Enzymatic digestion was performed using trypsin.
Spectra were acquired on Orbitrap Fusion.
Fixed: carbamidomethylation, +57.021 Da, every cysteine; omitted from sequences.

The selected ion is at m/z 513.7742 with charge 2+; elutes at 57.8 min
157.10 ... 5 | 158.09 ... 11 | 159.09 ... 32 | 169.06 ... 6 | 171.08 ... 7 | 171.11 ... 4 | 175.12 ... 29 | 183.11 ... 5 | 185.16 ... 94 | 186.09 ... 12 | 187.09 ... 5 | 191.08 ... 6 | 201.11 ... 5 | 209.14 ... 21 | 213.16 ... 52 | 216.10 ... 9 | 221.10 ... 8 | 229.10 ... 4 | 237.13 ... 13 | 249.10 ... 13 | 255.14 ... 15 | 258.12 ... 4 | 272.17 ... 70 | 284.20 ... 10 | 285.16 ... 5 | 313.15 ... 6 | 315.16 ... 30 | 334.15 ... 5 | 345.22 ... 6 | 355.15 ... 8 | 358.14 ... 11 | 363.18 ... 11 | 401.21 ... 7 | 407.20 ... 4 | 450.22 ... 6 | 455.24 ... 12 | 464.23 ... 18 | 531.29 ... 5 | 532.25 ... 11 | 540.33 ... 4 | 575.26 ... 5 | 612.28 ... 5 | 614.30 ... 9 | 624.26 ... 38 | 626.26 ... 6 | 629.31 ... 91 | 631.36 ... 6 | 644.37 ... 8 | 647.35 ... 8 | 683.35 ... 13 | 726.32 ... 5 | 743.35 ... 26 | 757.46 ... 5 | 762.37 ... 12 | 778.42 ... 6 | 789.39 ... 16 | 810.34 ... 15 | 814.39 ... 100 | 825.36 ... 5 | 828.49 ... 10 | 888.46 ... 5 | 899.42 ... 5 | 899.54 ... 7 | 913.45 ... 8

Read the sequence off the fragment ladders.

Precursor neutral mass is 1025.534 Da (m/z 513.7742, charge state 2+).

Take water plus a proton (19.018) as the start and read the y series from the C-terminus:
y1 175.12: +156.10 = R
y2 272.17: +97.05 = P
y3 401.21: +129.04 = E
y4 532.25: +131.04 = M
y5 629.31: +97.06 = P
y6 743.35: +114.04 = N
y7 814.39: +71.04 = A
y8 913.45: +99.06 = V
The gap from the last y ion to the whole peptide (MH+) is 113.09, which corresponds to L/I

Starting from a proton (1.007), the b series reads from the N-terminus:
b2 213.16: +212.15 = a gap that could be L/I + V
b3 284.20: +71.04 = A

For the matched peptide, LVANPMEPR, the calculated mass is 1025.533 Da. These steps cannot tell L from I.

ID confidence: 99%
Fragment ions: 158.09 [y1-17], 171.11 [int(VA)], 175.12 [y1], 185.16 [a2], 186.09 [int(AN)], 201.11 [int(PM-28)], 213.16 [b2], 229.10 [int(PM)], 255.14 [y2-17], 272.17 [y2], 284.20 [b3], 285.16 [int(VAN)], 315.16 [y5(2+)], 358.14 [int(PME)], 401.21 [y3], 532.25 [y4], 612.28 [y5-17], 629.31 [y5], 726.32 [y6-17], 743.35 [y6], 814.39 [y7], 913.45 [y8]